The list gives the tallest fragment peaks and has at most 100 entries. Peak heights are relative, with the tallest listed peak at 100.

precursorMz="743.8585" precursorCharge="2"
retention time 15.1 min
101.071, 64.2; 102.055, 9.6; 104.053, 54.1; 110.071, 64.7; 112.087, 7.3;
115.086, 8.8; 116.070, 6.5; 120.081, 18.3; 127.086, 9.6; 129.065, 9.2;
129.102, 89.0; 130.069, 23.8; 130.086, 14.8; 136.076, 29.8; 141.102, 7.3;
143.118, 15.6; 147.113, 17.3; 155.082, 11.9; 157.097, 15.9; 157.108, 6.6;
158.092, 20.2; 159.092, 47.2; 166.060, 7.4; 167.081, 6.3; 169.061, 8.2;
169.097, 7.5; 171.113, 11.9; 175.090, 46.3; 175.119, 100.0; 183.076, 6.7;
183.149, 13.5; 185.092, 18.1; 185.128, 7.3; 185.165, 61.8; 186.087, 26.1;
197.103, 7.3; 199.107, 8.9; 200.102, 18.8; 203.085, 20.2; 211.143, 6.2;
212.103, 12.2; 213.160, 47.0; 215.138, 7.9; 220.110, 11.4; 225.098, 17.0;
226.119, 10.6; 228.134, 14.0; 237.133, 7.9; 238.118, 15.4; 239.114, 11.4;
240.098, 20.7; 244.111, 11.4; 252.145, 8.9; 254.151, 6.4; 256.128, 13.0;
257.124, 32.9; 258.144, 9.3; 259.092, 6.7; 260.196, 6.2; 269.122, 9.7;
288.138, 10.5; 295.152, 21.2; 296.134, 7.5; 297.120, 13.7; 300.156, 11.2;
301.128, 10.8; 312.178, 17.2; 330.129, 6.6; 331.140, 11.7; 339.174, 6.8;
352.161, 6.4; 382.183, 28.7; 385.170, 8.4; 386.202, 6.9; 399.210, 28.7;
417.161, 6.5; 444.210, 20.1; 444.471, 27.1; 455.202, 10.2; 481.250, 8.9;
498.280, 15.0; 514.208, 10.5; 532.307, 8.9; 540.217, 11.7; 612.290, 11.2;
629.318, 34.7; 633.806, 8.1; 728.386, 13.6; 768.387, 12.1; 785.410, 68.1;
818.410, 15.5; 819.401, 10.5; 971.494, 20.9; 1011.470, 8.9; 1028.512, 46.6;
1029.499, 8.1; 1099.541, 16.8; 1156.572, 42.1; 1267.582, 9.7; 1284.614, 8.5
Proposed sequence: MAQGAGWGVMVSHR, near certain
Mods: none; Molecular formula: C63H99N21O17S2; Theoretical neutral mass: 1485.6969 Da; Explained intensity: 59%; Protein match: Enolase (CSKR_100503, A0A8T1M165); Residues: 359-372; Taxon: Clonorchis sinensis
Peak labels: 175.119 y1, 312.178 y2, 399.210 y3, 498.280 y4, 629.318 y5, 728.386 y6, 785.410 y7, 971.494 y8, 1028.512 y9, 1099.541 y10, 1156.572 y11, 1284.614 y12, 203.085 b2, 331.140 b3, 157.108 y1-H2O, 158.092 y1-NH3, 295.152 y2-NH3, 382.183 y3-NH3, 481.250 y4-NH3, 612.290 y5-NH3, 768.387 y7-NH3, 1011.470 y9-NH3, 1267.582 y12-NH3, 633.806 y12-H2O++, 175.090 a2, 129.065 internal-GA, 129.102 internal-GV-CO, 157.097 internal-GV, 186.087 internal-QG, 197.103 internal-SH-CO, 200.102 internal-AQ, 225.098 internal-SH, 257.124 internal-AQG, 288.138 internal-GVM, 301.128 internal-GWG, 101.071 immonium Q, 104.053 immonium M, 110.071 immonium H, 112.087 immonium R-NH3, 159.092 immonium W

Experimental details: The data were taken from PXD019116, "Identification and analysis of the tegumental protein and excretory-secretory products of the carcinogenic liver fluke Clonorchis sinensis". Organisms in this study: Rattus norvegicus and Clonorchis sinensis. Recorded for this sample: time: adult stage. For digestion, trypsin was used. Mass spectrometer: LTQ Orbitrap Elite.